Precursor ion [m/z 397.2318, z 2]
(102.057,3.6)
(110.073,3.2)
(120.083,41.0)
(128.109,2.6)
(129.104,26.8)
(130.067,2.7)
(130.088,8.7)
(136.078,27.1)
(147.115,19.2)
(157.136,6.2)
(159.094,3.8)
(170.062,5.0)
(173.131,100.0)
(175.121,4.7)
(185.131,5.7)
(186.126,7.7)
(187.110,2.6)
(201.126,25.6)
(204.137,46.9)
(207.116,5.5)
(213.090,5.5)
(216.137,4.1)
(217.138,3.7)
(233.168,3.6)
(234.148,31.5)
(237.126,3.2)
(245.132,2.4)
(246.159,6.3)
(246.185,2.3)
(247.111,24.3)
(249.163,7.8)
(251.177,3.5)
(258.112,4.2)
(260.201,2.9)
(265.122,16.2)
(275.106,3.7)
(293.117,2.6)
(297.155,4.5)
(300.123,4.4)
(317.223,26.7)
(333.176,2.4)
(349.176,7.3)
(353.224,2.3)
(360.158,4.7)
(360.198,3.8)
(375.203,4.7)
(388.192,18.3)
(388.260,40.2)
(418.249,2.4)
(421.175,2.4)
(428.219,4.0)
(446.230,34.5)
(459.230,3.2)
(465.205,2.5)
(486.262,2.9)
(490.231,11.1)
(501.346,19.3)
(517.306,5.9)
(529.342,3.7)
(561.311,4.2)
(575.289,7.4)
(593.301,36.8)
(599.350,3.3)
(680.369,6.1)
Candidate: EYLALGK, 0.99
PTMs: none | Precursor mass error: +13.7 ppm | Share of listed intensity explained: 37% | Cleavages seen: 5 of 6 | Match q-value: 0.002 | Precursor neutral mass: 792.449 Da
Annotation: {"204.137": "y(2)", "388.260": "y(4)", "136.078": "immonium Y", "129.104": "y(1)-H2O", "317.223": "y(3)", "501.346": "y(5)", "147.115": "y(1)", "388.192": "b(3)-H2O", "265.122": "a(2)", "130.088": "y(1)-NH3", "186.126": "y(2)-H2O", "275.106": "b(2)-H2O", "102.057": "a(1)", "251.177": "y(5)++", "459.230": "b(4)-H2O", "293.117": "b(2)", "187.110": "y(2)-NH3"}

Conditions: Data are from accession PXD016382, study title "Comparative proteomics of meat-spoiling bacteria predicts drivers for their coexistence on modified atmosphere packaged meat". Conditions of this sample: material: bacterial cells; medium: meat simulation medium; time: exponential growth phase. Digest: trypsin. Acquisition details: instrument Q Exactive HF-X, fragmentation HCD.